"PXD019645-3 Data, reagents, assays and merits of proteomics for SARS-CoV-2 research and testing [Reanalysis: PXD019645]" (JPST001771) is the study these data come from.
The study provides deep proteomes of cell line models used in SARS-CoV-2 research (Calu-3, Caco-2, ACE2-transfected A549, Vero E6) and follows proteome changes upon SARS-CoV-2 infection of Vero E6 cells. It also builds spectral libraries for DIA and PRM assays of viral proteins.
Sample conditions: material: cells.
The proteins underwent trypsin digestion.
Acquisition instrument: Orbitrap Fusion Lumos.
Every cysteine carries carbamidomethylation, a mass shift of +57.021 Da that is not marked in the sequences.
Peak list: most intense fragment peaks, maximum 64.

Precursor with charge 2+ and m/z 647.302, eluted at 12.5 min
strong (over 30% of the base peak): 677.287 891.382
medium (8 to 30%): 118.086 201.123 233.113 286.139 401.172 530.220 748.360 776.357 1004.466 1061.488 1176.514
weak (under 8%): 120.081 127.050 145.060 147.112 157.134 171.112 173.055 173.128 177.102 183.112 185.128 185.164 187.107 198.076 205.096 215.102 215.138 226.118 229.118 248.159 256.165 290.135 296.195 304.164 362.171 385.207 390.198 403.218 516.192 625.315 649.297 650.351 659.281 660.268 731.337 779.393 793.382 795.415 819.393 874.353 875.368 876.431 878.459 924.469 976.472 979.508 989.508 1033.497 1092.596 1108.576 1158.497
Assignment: REDEFVDLGDV
Reliability: firm
Mods: none; Elemental formula: C55H84N14O22; Monoisotopic mass: 1292.5885 Da; Share of listed intensity explained: 82%; Order not fixed by the main ion series: R1-D3
Assigned peaks: y1 at 118.086 | y2 at 233.113 | y3 at 290.135 | y4 at 403.218 | b3 at 401.172 | b4 at 530.220 | b5 at 677.287 | b6 at 776.357 | b7 at 891.382 | b8 at 1004.466 | b9 at 1061.488 | b10 at 1176.514 | y2-H2O at 215.102 | y4-H2O at 385.207 | b5-H2O at 659.281 | b5-NH3 at 660.268 | b7-NH3 at 874.353 | b10-H2O at 1158.497 | a5 at 649.297 | a6 at 748.360 | a8 at 976.472 | a9 at 1033.497 | int(GD-CO) at 145.060 | int(LG) at 171.112 | int(GD) at 173.055 | int(DL-CO) at 201.123 | int(DL) at 229.118 | int(DLG) at 286.139 | int(FVD) at 362.171 | imm F at 120.081